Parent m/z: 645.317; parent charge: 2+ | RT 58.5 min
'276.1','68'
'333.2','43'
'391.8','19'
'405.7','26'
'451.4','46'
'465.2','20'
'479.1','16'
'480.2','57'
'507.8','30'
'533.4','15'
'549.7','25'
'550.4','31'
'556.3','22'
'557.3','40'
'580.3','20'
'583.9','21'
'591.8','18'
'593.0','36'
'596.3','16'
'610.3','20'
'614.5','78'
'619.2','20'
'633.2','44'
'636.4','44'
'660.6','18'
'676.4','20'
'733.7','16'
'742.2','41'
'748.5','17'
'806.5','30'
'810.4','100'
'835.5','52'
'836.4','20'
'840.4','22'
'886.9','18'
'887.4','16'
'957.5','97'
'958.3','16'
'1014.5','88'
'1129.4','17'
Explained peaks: 276.1 is y2 | 333.2 is y3 | 405.7 is b5²⁺ | 480.2 is y4 | 507.8 is b7²⁺ | 556.3 is b8²⁺ | 557.3 is b2 | 596.3 is b3-H2O | 636.4 is precursor-H2O²⁺ | 676.4 is y6 | 810.4 is b5 | 957.5 is b6 | 1014.5 is b7
Rank 1: (+304.21)-DHGPVFGPC(+57.02) [confident, 99%]
PTMs: a TMTpro tag on the N-terminus and carbamidomethylation on C9
Chemical formula: C51[13C]7H85N13[15N]2O16S
Calculated mass: 1288.6195 Da
Explained intensity: 48%
Bond coverage: 6 of 8
Observed mass: 1288.619 Da
Residues the ladder does not order: D1-H2, P4-V5

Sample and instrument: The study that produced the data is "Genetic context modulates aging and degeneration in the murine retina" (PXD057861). The biological source of the sample is Mus musculus. Sample details: material: retina; mixed conditions: nine mouse strains at 4, 12 and 18 months, both sexes, plus pooled carrier channel. The digestion used trypsin. The mass spectrometer used was Orbitrap Eclipse, with CID as the fragmentation method. MS2 resolution: low (0.5 m/z tolerance).